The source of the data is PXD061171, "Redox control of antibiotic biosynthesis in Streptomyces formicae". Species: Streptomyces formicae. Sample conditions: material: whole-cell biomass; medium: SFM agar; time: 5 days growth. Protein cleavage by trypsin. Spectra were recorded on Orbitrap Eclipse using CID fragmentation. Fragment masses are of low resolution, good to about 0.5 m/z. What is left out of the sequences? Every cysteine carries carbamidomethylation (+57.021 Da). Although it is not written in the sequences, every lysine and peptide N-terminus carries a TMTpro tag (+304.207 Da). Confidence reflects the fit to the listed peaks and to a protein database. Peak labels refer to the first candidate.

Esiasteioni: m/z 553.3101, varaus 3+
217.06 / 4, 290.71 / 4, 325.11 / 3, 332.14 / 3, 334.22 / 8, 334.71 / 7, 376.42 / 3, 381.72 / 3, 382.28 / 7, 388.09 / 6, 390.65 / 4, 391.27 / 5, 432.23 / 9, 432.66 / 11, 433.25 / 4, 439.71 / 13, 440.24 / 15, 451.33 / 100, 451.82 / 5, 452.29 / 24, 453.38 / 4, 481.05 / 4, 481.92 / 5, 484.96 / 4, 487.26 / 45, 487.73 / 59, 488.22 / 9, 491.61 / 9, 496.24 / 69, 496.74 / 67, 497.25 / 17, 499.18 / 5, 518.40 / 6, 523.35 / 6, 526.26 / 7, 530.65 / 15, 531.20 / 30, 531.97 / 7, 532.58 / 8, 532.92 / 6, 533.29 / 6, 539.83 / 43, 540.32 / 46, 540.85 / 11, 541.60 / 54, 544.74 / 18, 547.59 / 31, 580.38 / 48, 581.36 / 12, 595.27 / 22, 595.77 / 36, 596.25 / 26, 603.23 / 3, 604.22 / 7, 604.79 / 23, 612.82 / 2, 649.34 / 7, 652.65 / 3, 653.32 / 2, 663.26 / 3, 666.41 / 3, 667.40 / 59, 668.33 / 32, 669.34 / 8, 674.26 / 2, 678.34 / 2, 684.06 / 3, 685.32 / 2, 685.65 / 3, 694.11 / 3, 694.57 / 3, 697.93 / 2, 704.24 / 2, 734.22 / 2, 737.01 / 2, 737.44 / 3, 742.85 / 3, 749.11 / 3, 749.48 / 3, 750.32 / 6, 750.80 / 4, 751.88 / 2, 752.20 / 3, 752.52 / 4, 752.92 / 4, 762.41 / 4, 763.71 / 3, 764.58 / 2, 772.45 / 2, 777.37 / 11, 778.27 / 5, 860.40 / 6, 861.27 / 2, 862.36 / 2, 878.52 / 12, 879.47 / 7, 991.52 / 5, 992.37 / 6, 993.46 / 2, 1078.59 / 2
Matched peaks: 451.33 (y1) | 580.38 (y2) | 667.40 (y3) | 334.22 (y3 2+) | 533.29 (b2) | 777.37 (b4) | 878.52 (b5) | 439.71 (b5 2+) | 991.52 (b6) | 496.24 (b6 2+) | 1078.59 (b7) | 539.83 (b7 2+) | 432.23 (y5-H2O 2+) | 487.26 (b6-H2O 2+) | 595.27 (b8-H2O 2+) | 547.59 (prec-H2O 3+) | 581.36 (y2 M+1) | 668.33 (y3 M+1) | 778.27 (b4 M+1) | 879.47 (b5 M+1)
Interpretation: EVEDTLSEK
Probability: 99%
Other possibilities: none found
PTMs: only the fixed ones
Monoisotopic mass: 1656.9067 Da
Precursor error: +1.1 ppm
Intensity explained: 43%
Backbone bonds with an ion: 6 of 8
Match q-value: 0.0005
Source protein: ATP-dependent Clp protease, ATP-binding subunit ClpC (KY5_4488, A0A291QDC0)
Location: 777-785
Taxon: Streptomyces formicae
Neutral mass: 1656.908 Da
Residues whose order the peaks leave open: E1-V2, E3-D4